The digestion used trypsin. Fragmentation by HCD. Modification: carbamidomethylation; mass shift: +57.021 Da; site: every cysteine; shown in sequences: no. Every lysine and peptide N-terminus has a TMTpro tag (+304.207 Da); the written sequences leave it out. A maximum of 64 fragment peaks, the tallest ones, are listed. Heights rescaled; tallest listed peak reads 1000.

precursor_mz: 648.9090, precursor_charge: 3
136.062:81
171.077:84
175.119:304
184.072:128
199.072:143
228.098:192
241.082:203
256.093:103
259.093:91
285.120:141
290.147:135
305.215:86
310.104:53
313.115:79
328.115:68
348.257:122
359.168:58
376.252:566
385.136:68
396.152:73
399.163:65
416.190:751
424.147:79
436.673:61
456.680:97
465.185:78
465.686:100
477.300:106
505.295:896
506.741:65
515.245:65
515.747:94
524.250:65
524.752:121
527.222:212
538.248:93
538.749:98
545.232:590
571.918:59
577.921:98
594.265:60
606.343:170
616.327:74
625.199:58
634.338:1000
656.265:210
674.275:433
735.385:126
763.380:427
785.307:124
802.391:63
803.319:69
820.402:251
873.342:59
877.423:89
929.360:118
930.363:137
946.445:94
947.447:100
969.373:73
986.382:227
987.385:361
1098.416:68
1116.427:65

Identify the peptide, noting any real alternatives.
AEEEGGS[Phospho]EEEGS[Phospho]DR
Reliability: very strong

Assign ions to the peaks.
175.119 (y1), 241.082 (int EE-H2O), 259.093 (int EE), 290.147 (y2), 305.215 (tag ion), 348.257 (a1), 359.168 (y3-H3PO4), 376.252 (b1), 416.190 (y4-H3PO4), 477.300 (a2), 505.295 (b2), 545.232 (y5-H3PO4), 606.343 (a3), 616.327 (b3-H2O), 625.199 (y5-H2O), 634.338 (b3), 674.275 (y6-H3PO4), 735.385 (a4), 763.380 (b4), 802.391 (b5-H2O), 803.319 (y7-H3PO4), 820.402 (b5), 877.423 (b6), 946.445 (b7-H3PO4), 947.447 (b7-H3PO4 13C)